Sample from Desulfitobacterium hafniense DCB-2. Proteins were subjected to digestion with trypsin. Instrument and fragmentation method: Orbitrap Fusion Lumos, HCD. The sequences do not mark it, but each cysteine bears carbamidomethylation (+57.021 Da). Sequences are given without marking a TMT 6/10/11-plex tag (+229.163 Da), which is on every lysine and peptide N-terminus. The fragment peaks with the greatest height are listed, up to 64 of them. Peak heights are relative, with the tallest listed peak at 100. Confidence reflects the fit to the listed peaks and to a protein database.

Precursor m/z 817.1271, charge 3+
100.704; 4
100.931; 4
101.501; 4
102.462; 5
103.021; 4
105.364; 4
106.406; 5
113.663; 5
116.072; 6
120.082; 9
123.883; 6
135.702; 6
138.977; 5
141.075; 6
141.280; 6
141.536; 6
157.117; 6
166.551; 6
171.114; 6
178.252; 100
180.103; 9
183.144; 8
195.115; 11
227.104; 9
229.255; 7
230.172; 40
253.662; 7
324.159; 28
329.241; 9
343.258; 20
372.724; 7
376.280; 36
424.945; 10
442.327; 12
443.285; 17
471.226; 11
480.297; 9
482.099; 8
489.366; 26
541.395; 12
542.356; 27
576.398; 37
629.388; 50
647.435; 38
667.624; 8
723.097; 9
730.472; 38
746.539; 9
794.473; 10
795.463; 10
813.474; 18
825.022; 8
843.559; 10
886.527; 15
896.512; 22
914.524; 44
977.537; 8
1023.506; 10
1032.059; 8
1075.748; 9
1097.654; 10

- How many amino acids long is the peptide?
  19 residues in total.

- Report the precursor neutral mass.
  The value is 2448.359 Da, the product of (m/z − 1.00728) and 3.

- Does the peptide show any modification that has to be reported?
  Yes, the peptide carries oxidation on M15.

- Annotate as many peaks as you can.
  y1 at 376.280, y2 at 489.366, y3 at 576.398, y4 at 647.435, y5 at 794.473, b1 at 329.241, b2 at 443.285, b3 at 542.356, b4 at 629.388, b6 at 813.474, b7 at 914.524, y5-CH4SO at 730.472, y6-CH4SO at 843.559, b6-H2O at 795.463, b7-H2O at 896.512, a7 at 886.527, PPE internal at 324.159, PPEF internal at 471.226, imm(F) at 120.082, cleaved tag at 230.172

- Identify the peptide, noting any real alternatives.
    VNVSPSTPPEFSALM[Oxidation]ASLK	99%

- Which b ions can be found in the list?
  b1, b2, b3, b4, b6 and b7.